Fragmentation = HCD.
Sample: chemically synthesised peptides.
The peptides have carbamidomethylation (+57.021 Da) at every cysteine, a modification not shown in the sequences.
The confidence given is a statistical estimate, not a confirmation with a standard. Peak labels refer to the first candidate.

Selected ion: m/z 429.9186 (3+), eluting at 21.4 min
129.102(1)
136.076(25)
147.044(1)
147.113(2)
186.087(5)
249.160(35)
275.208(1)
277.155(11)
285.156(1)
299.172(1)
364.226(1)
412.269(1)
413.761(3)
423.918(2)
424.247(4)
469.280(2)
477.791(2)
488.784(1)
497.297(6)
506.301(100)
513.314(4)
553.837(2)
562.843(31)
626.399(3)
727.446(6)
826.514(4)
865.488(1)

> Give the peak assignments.
147.113 -> y1, 275.208 -> y2, 412.269 -> y3, 513.314 -> y4, 626.399 -> y5, 727.446 -> y6, 364.226 -> y6²⁺, 826.514 -> y7, 413.761 -> y7²⁺, 477.791 -> y8²⁺, 506.301 -> y9²⁺, 562.843 -> y10²⁺, 277.155 -> b2, 129.102 -> y1-H2O, 469.280 -> y8-NH3²⁺, 497.297 -> y9-H2O²⁺, 553.837 -> y10-H2O²⁺, 249.160 -> a2, 423.918 -> precursor-H2O³⁺, 424.247 -> precursor-NH3³⁺, 186.087 -> int GQ, 285.156 -> int GQV, 299.172 -> int LGQ, 136.076 -> immonium Y

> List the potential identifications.
YLGQVTLTHKK
P(correct): 99%

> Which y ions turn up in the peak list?
y1, y2, y3, y4, y5, y6, y7, y8, y9 and y10.

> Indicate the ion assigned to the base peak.
The peak at m/z 506.301 comes from y9²⁺, that is, the last 9 residues (GQVTLTHKK), charge 2+.